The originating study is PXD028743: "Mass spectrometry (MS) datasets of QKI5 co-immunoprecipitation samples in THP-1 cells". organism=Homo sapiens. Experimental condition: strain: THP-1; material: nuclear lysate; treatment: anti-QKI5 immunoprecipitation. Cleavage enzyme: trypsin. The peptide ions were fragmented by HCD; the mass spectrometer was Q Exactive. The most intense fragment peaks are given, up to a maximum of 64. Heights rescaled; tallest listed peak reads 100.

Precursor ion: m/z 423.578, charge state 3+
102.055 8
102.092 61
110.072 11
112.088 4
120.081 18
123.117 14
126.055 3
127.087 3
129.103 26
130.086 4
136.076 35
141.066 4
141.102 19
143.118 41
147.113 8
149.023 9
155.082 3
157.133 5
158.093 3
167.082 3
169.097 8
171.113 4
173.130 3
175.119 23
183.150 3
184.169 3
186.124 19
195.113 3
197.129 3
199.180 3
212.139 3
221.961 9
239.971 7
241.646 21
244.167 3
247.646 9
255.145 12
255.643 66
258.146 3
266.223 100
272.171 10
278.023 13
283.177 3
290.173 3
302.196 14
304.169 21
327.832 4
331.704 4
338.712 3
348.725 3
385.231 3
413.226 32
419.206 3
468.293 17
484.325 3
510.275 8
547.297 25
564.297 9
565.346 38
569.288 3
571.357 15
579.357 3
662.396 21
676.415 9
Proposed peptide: GRGAAPPPPPVPR (confidence 99%)
PTMs: none
Formula: C57H93N19O14
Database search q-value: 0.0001
Protein match: KH domain-containing, RNA-binding, signal transduction-associated protein 1 (KHDRBS1, Q07666)
Measured neutral mass: 1267.712 Da
Assignments:
102.055 8 ?
102.092 61 ?
110.072 11 ?
112.088 4 imm(R-17)
120.081 18 ?
123.117 14 ?
126.055 3 ?
127.087 3 ?
129.103 26 ?
130.086 4 ?
136.076 35 ?
141.066 4 ?
141.102 19 ?
143.118 41 ?
147.113 8 ?
149.023 9 ?
155.082 3 ?
157.133 5 ?
158.093 3 y1-17
167.082 3 ?
169.097 8 ?
171.113 4 ?
173.130 3 ?
175.119 23 y1
183.150 3 ?
184.169 3 ?
186.124 19 y3(2+)
195.113 3 ?
197.129 3 ?
199.180 3 ?
212.139 3 ?
221.961 9 ?
239.971 7 ?
241.646 21 ?
244.167 3 ?
247.646 9 ?
255.145 12 y2-17
255.643 66 b6(2+)
258.146 3 ?
266.223 100 ?
272.171 10 y2
278.023 13 ?
283.177 3 y5(2+)
290.173 3 ?
302.196 14 ?
304.169 21 b7(2+)
327.832 4 ?
331.704 4 y6(2+)
338.712 3 ?
348.725 3 ?
385.231 3 a5
413.226 32 b5
419.206 3 ?
468.293 17 y4
484.325 3 ?
510.275 8 b6
547.297 25 ?
564.297 9 ?
565.346 38 y5
569.288 3 ?
571.357 15 ?
579.357 3 ?
662.396 21 y6
676.415 9 ?